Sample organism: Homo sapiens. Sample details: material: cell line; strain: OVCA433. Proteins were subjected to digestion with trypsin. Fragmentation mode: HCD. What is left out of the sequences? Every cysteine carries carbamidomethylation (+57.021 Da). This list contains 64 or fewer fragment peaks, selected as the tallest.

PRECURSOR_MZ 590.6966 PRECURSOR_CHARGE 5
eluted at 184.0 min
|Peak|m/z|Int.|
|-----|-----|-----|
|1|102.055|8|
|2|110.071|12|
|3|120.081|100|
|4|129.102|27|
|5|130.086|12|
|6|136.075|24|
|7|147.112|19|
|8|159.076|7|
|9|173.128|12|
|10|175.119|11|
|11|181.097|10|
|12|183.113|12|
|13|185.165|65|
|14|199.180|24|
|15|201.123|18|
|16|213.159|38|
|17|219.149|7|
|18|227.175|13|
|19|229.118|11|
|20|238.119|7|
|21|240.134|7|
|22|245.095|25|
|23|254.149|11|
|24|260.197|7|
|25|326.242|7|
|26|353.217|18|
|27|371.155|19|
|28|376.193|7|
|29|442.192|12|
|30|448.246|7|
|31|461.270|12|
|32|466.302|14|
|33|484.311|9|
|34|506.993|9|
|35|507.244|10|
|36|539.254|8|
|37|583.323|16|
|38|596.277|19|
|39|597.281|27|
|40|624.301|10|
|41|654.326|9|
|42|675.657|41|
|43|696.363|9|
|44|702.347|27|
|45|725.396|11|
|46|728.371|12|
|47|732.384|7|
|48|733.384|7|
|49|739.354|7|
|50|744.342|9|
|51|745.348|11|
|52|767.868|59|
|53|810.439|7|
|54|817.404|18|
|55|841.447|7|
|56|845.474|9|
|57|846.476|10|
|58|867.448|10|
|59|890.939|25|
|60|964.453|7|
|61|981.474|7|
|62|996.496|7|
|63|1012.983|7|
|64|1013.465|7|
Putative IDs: {"VIISAPSADAPM[Oxidation]FVMGVNHEKYDNSLK": 0.99}
Formula: C130H205N33O41S2
Precursor error: +1.8 ppm
Explained intensity: 70%
Protein: Glyceraldehyde-3-phosphate dehydrogenase (GAPDH, P04406)
Protein positions: 119-145
Precursor neutral mass: 2948.447 Da
Fragment ions: 102.055 = E immonium, 110.071 = H immonium, 120.081 = F immonium, 129.102 = y1-H2O, 130.086 = y1-NH3, 136.075 = Y immonium, 147.112 = y1, 159.076 = internal SA, 173.128 = internal IS-CO, 183.113 = internal IS-H2O, 185.165 = a2, 199.180 = internal II-CO, 201.123 = internal IS, 213.159 = b2, 227.175 = internal II, 245.095 = internal PM[Oxidation], 260.197 = y2, 326.242 = b3, 371.155 = internal PSAD, 442.192 = internal PSADA, 461.270 = y4, 466.302 = b5-H2O, 484.311 = b5, 624.301 = y10²⁺, 675.657 = y17³⁺, 702.347 = y12²⁺, 739.354 = y6, 767.868 = y13²⁺, 817.404 = y14²⁺, 867.448 = y7, 890.939 = y15²⁺, 964.453 = y16²⁺, 996.496 = y8, 1012.983 = y17²⁺